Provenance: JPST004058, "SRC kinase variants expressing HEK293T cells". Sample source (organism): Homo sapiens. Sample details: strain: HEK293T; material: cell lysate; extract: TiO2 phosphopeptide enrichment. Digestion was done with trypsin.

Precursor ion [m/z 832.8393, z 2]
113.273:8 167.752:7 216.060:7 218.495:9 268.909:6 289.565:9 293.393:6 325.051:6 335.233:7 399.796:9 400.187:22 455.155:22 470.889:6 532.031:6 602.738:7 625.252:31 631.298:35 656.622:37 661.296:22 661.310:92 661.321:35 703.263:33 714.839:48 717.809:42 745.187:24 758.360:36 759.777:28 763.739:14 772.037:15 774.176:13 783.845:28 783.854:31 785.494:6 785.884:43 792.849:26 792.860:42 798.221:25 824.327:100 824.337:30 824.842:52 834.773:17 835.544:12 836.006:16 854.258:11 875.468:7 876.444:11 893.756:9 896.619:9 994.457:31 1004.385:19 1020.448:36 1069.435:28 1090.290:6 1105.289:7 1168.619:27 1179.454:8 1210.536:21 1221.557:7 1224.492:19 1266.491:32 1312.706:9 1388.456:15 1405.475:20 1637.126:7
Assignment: RQDFNPC[Carbamidomethyl]EY[Phospho]DLK - 90%
Modifications: carbamidomethylation on C7 and phosphorylation on Y9
Theoretical neutral mass: 1663.6702 Da
Precursor mass error: -3.7 ppm
Cleavages seen: 5 of 11
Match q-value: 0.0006
From protein: Tether containing UBX domain for GLUT4 (ASPSCR1, Q9BZE9)
Position in protein: 42-53
Order not fixed by the main ion series: R1-D3, F4-N5, C7-D10
Marked peaks: y7 at 1004.39, b3 at 400.19, b5 at 661.31, b6 at 758.36, b10 at 1405.48, b11²⁺ at 759.78, b10-NH3 at 1388.46, prec-H3PO4²⁺ at 783.85, prec-NH3²⁺ at 824.33, internal PC[Carbamidomethyl]EY[Phospho]D at 745.19